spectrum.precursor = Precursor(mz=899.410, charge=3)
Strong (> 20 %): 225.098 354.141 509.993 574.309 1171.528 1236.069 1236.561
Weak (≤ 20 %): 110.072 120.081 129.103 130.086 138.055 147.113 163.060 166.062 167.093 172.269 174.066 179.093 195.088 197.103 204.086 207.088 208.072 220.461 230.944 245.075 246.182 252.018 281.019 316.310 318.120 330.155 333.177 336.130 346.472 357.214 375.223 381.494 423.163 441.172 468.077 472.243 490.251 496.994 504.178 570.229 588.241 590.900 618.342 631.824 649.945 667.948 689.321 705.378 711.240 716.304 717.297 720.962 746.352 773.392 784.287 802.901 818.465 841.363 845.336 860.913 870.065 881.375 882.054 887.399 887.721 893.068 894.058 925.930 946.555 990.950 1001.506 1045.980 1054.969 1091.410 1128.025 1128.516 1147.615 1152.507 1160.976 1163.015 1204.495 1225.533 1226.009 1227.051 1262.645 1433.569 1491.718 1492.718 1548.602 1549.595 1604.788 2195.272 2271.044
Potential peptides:
  SHESFQEMDLNDDW[Oxidation]KLSKDEVK 98%
Precursor neutral mass: 2695.208 Da
Annotation:
mz,ion
110.072,immonium H
120.081,immonium F
129.103,y1-H2O
130.086,y1-NH3
147.113,y1
197.103,a2
207.088,b2-H2O
225.098,b2
245.075,internal-DE
246.182,y2
336.130,b3-H2O
354.141,b3
357.214,y3-H2O
375.223,y3
423.163,b4-H2O
441.172,b4
472.243,y4-H2O
490.251,y4
504.178,internal-QEMD
570.229,b5-H2O
588.241,b5
618.342,y5
705.378,y6
716.304,b6
717.297,b12^2
818.465,y7
845.336,b7
860.913,y14^2
946.555,y8
990.950,y16^2
1045.980,y17-H2O^2
1091.410,b9
1128.516,y18^2
1152.507,b19-H2O^2
1204.495,b10
1226.009,b20^2
1236.561,y20^2
1433.569,b12
1492.718,y12
1548.602,b13

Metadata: Material from Homo sapiens was analysed. The digest was prepared with trypsin. Peptides were fragmented with HCD.